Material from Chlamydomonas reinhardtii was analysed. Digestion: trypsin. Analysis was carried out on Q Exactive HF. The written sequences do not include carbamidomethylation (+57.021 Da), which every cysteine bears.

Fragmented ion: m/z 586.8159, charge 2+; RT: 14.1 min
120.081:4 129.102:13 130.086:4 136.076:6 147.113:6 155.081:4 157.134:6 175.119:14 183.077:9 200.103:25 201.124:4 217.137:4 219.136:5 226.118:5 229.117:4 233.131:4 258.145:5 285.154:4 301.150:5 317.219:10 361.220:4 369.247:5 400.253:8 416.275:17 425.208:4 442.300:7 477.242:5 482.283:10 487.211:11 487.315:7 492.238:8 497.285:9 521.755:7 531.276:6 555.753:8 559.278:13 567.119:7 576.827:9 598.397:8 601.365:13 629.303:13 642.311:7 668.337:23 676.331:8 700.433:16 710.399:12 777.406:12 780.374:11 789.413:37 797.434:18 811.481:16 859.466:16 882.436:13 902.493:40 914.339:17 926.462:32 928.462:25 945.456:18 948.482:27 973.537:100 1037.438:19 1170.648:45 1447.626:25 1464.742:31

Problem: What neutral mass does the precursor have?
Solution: The calculation (m/z − 1.00728) × 2 returns 1171.617 Da.

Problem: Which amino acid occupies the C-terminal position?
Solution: K (lysine).

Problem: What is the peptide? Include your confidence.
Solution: AQASDVNAVGLK
Match probability: 99%
Runners-up: none

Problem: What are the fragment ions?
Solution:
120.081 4 ?
129.102 13 y1-H2O
130.086 4 y1-NH3
136.076 6 ?
147.113 6 y1
155.081 4 ?
157.134 6 ?
175.119 14 ?
183.077 9 b2-NH3
200.103 25 b2
201.124 4 ?
217.137 4 ?
219.136 5 ?
226.118 5 ?
229.117 4 ?
233.131 4 ?
258.145 5 ?
285.154 4 internal-VNA
301.150 5 ?
317.219 10 y3
361.220 4 ?
369.247 5 ?
400.253 8 ?
416.275 17 ?
425.208 4 ?
442.300 7 ?
477.242 5 ?
482.283 10 ?
487.211 11 ?
487.315 7 y5
492.238 8 ?
497.285 9 ?
521.755 7 ?
531.276 6 ?
555.753 8 ?
559.278 13 ?
567.119 7 ?
576.827 9 ?
598.397 8 ?
601.365 13 y6
629.303 13 ?
642.311 7 ?
668.337 23 ?
676.331 8 ?
700.433 16 y7
710.399 12 ?
777.406 12 ?
780.374 11 ?
789.413 37 ?
797.434 18 ?
811.481 16 ?
859.466 16 ?
882.436 13 ?
902.493 40 y9
914.339 17 ?
926.462 32 ?
928.462 25 ?
945.456 18 ?
948.482 27 ?
973.537 100 y10
1037.438 19 ?
1170.648 45 ?
1447.626 25 ?
1464.742 31 ?

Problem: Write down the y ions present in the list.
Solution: y1, y3, y5, y6, y7, y9 and y10.

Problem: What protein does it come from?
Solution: Zeta-carotene desaturase (CHLRE_07g314150v5, A8I647), residues 46 to 57.

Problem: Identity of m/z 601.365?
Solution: The annotation at m/z 601.365 is y6, which stands for the last 6 residues (NAVGLK), charge 1+.